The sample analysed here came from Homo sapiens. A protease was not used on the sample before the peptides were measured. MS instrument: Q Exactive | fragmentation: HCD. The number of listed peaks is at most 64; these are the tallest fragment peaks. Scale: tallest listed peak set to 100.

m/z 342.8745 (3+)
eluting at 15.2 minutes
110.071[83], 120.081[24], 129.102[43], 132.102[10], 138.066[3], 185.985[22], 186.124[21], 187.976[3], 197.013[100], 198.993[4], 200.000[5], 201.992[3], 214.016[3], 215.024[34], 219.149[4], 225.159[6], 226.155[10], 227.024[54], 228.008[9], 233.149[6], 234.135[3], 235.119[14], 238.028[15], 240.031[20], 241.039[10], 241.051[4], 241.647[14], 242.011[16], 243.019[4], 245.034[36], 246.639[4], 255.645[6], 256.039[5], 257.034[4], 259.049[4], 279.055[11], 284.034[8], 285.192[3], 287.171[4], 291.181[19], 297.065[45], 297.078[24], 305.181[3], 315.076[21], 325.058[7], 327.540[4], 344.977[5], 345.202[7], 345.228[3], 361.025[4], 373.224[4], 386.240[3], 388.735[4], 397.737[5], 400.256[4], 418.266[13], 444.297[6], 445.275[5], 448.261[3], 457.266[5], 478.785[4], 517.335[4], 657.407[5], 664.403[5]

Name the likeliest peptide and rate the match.
HPKFVGKTL
Reliability: near certain, 99%

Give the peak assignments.
Imm-H 110.071
Imm-F 120.081
y(1) 132.102
y(2) 233.149
b(2) 235.119
b(4)-H2O(2+) 246.639
b(4)(2+) 255.645
int(VGK) 285.192
int(GKT) 287.171
b(5)(2+) 305.181
b(3)-H2O 345.202
int(PKF) 373.224
int(VGKT) 386.240
b(7)-H2O(2+) 388.735
b(7)(2+) 397.737
y(4)-H2O 400.256
y(4) 418.266
y(8)(2+) 445.275
b(8)(2+) 448.261
y(5) 517.335
int(PKFVGK) 657.407
y(6) 664.403